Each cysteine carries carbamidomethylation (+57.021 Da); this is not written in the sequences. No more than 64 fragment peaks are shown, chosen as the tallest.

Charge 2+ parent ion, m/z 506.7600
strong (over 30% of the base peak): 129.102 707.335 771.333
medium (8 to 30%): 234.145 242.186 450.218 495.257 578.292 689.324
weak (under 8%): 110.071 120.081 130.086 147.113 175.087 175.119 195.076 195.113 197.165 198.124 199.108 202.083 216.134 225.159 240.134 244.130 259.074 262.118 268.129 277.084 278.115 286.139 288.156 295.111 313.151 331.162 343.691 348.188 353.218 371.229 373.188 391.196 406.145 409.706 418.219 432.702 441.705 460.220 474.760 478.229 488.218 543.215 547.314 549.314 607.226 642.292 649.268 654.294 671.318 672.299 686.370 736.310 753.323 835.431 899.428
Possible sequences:
1. LKEM[Oxidation]FNSK: almost certain, 99%
Cleavages seen: 7 of 7; Neutral mass: 1011.505 Da
Peaks accounted for:
y(1)-H2O 129.102
y(6)-CH4SO 707.335
y(6) 771.333
y(7)(2+) 450.218
y(4) 495.257
y(2) 234.145
y(5)-CH4SO 578.292
b(2) 242.186
y(6)-H2O 753.323
y(7)-CH4SO(2+) 418.219
y(3) 348.188
y(5) 642.292
y(1) 147.113
y(2)-H2O 216.134
y(7)-NH3(2+) 441.705
prec-CH4SO(2+) 474.760
y(7)-CH4SO 835.431
y(1)-NH3 130.086
b(3) 371.229
y(3)-NH3 331.162
b(2)-NH3 225.159
F immonium 120.081
y(7) 899.428
y(4)-NH3 478.229
b(3)-H2O 353.218

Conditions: Sample source (organism): Homo sapiens. Protein cleavage by trypsin. The peptide ions were fragmented by HCD.